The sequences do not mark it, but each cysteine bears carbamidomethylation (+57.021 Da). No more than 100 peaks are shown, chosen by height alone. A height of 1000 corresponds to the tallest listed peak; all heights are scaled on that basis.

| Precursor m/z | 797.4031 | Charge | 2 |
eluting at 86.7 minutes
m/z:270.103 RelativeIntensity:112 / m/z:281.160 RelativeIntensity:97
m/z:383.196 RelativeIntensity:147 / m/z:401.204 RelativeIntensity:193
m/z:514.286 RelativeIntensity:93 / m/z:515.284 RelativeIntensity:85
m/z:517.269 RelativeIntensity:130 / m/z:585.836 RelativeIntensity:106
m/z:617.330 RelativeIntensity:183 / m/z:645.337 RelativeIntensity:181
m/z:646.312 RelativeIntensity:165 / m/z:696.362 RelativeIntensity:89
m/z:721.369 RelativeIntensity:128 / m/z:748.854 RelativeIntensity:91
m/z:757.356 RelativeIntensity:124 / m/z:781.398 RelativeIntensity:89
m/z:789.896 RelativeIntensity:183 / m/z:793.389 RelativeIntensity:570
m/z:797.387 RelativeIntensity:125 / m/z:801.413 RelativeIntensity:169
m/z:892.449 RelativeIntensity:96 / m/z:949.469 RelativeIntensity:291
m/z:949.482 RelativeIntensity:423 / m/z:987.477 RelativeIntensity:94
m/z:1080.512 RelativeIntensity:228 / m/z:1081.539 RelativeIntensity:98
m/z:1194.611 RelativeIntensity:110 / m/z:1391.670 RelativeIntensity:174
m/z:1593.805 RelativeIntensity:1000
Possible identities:
1. LASEIMGVFEDINR [very high]
PTMs: none
Molecular formula: C69H112N18O23S
Monoisotopic mass: 1592.7868 Da
Mass error: +3.0 ppm
Explained intensity: 47%
Cleavages seen: 7 of 13
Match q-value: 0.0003
Precursor neutral mass: 1592.792 Da
Order taken from the database: L1-E4, D11-R14
Ion assignments: 383.196: b4-18, 401.204: b4, 514.286: b5, 517.269: y4, 617.330: a6, 645.337: b6, 646.312: y5, 793.389: y6, 801.413: b8, 892.449: y7, 949.469: y8, 1080.512: y9, 1391.670: y12-18

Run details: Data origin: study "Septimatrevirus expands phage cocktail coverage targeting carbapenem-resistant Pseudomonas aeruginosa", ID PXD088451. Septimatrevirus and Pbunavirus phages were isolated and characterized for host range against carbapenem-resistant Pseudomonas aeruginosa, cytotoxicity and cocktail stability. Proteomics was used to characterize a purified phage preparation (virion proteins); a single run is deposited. Digestion: trypsin. Source instrument: timsTOF HT.